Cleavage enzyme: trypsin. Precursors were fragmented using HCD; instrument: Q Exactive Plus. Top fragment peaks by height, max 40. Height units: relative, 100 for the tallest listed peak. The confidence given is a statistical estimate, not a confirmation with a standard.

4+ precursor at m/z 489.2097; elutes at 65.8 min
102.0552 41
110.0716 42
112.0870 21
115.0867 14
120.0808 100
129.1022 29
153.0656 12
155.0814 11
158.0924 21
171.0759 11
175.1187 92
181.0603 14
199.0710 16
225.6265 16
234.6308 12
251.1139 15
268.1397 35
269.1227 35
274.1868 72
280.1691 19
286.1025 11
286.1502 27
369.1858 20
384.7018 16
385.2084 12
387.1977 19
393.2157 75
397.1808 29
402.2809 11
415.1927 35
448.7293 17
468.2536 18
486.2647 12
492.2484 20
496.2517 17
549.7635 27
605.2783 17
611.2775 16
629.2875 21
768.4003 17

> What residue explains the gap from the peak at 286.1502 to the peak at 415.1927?
The residue mass of glutamate (E) is 129.0426, which matches the gap of 129.0425.

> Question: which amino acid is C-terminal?
Arginine, written R.

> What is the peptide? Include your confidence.
1. EREVDEDS(+79.97)EPEREVR (0.99)

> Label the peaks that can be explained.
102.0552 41 a1
110.0716 42 n/a
112.0870 21 immonium R-NH3
115.0867 14 n/a
120.0808 100 n/a
129.1022 29 n/a
153.0656 12 n/a
155.0814 11 n/a
158.0924 21 y1-NH3
171.0759 11 n/a
175.1187 92 y1
181.0603 14 n/a
199.0710 16 n/a
225.6265 16 n/a
234.6308 12 n/a
251.1139 15 n/a
268.1397 35 b2-H2O
269.1227 35 b2-NH3
274.1868 72 y2
280.1691 19 y4 2+
286.1025 11 n/a
286.1502 27 b2
369.1858 20 n/a
384.7018 16 y6-NH3 2+
385.2084 12 n/a
387.1977 19 a3
393.2157 75 y6 2+
397.1808 29 b3-H2O
402.2809 11 n/a
415.1927 35 b3
448.7293 17 y7-H2O 2+
468.2536 18 n/a
486.2647 12 n/a
492.2484 20 y8-H3PO4 2+
496.2517 17 b4-H2O
549.7635 27 y9-H3PO4 2+
605.2783 17 n/a
611.2775 16 b5-H2O
629.2875 21 b5
768.4003 17 y6-NH3

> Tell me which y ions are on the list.
y1, y2, y4 and y6.